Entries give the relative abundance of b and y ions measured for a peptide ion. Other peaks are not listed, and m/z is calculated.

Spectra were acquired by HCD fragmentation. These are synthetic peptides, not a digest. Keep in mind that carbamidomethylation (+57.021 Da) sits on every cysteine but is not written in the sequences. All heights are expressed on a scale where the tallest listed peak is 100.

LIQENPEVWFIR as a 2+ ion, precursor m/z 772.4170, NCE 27
175.119,8.0[y1] 227.175,15.0[b2] 288.203,6.0[y2] 355.234,20.0[b3] 435.271,16.0[y3] 473.761,11.0[y7^2+]
484.277,10.0[b4] 530.782,3.0[y8^2+] 598.320,10.0[b5] 621.351,31.0[y4] 659.333,13.0[y10^2+] 715.875,2.0[y11^2+]
720.419,12.0[y5] 849.462,5.0[y6] 923.483,2.0[b8] 946.515,100.0[y7] 1060.557,38.0[y8] 1109.563,1.0[b9]
1189.600,37.0[y9] 1317.659,27.0[y10]

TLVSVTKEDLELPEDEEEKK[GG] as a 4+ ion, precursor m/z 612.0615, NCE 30
215.139,55.0[b2] 261.156,7.0[y1] 314.207,7.0[b3] 373.172,2.0[y8^3+] 389.251,7.0[y2] 401.239,2.0[b4]
446.206,1.0[y6^2+] 487.264,2.0[b9^2+] 518.293,7.0[y3] 559.254,100.0[y8^2+] 608.327,3.0[b11^2+] 615.796,11.0[y9^2+]
647.336,9.0[y4] 744.369,2.0[y18^3+] 776.378,7.0[y5] 891.405,18.0[y6] 973.520,5.0[b9] 1020.448,10.0[y7]
1023.000,1.0[y16^2+] 1066.516,1.0[y17^2+] 1086.604,3.0[b10] 1117.501,26.0[y8] 1215.647,6.0[b11] 1230.585,1.0[y9]
1328.731,2.0[b12]

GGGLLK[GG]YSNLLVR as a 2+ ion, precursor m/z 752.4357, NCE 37
172.072,4.0[b3] 175.119,24.0[y1] 274.187,6.0[y2] 285.156,23.0[b4] 387.271,9.0[y3] 398.240,5.0[b5]
500.355,3.0[y4] 614.398,7.0[y5] 640.378,4.0[b6] 695.414,5.0[y11^2+] 701.430,39.0[y6] 864.494,100.0[y7]
1106.632,56.0[y8] 1219.716,22.0[y9]

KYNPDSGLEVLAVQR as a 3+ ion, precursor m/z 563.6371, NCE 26
136.074,1.0[immonium Y] 175.119,6.0[y1] 237.145,1.0[y4^2+] 293.687,10.0[y5^2+] 303.178,11.0[y2] 343.221,4.0[y6^2+]
402.246,41.0[y3] 406.208,8.0[b3] 438.217,4.0[b8^2+] 473.283,100.0[y4] 502.738,16.0[b9^2+] 552.272,14.0[b10^2+]
586.367,76.0[y5] 608.814,5.0[b11^2+] 618.288,2.0[b5] 642.351,2.0[y12^2+] 644.333,3.0[b12^2+] 685.436,30.0[y6]
705.320,2.0[b6] 762.342,27.0[b7] 814.478,15.0[y7] 875.426,21.0[b8] 1004.468,54.0[b9] 1103.537,28.0[b10]
1216.621,1.0[b11]

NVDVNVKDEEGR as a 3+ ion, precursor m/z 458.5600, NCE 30
175.119,5.0[y1] 214.119,30.0[b2] 232.140,25.0[y2] 329.146,30.0[b3] 361.183,24.0[y3] 367.177,5.0[y6^2+]
416.712,2.0[y7^2+] 428.214,20.0[b4] 473.733,33.0[y8^2+] 490.226,36.0[y4] 523.267,14.0[y9^2+] 571.770,6.0[b10^2+]
580.781,24.0[y10^2+] 605.253,100.0[y5] 630.315,4.0[y11^2+] 733.348,7.0[y6] 832.416,2.0[y7] 946.459,21.0[y8]

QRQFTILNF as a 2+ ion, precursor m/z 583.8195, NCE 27
166.086,26.0[y1] 280.129,45.0[y2] 285.167,2.0[b2] 331.174,9.0[b5^2+] 387.716,9.0[b6^2+] 393.213,10.0[y3]
413.226,2.0[b3] 444.259,9.0[b7^2+] 501.280,7.0[b8^2+] 560.294,8.0[b4] 661.342,27.0[b5] 774.426,90.0[b6]
887.510,100.0[b7] 1001.553,19.0[b8]

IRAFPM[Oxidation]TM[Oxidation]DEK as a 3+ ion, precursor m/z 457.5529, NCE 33
147.113,10.0[y1] 244.653,2.0[b4^2+] 270.192,6.0[b2] 276.155,22.0[y2] 293.179,14.0[b5^2+] 341.230,11.0[b3]
366.697,2.0[b6^2+] 391.182,9.0[y3] 442.180,5.0[y7^2+] 488.298,100.0[b4] 538.218,13.0[y4] 585.351,2.0[b5]
639.265,16.0[y5] 732.386,3.0[b6] 786.301,4.0[y6]

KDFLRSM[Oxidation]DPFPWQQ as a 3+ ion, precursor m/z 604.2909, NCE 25
147.076,72.0[y1] 244.129,1.0[b2] 275.135,17.0[y2] 461.214,2.0[y3] 505.242,6.0[b8^2+] 553.769,4.0[b9^2+]
558.267,16.0[y4] 627.303,100.0[b10^2+] 675.829,35.0[b11^2+] 710.838,4.0[y11^2+] 768.869,76.0[b12^2+] 802.388,1.0[y6]
832.898,98.0[b13^2+] 1009.477,5.0[b8] 1253.598,4.0[b10]

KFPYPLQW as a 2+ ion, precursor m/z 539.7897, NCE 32
205.097,100.0[y1] 276.171,12.0[b2] 317.173,14.0[b5^2+] 333.156,25.0[y2] 373.223,5.0[b3] 373.715,3.0[b6^2+]
437.745,3.0[b7^2+] 446.240,3.0[y3] 536.287,100.0[b4] 543.293,33.0[y4] 633.340,14.0[b5] 706.356,7.0[y5]
746.424,53.0[b6] 803.409,6.0[y6] 874.482,47.0[b7]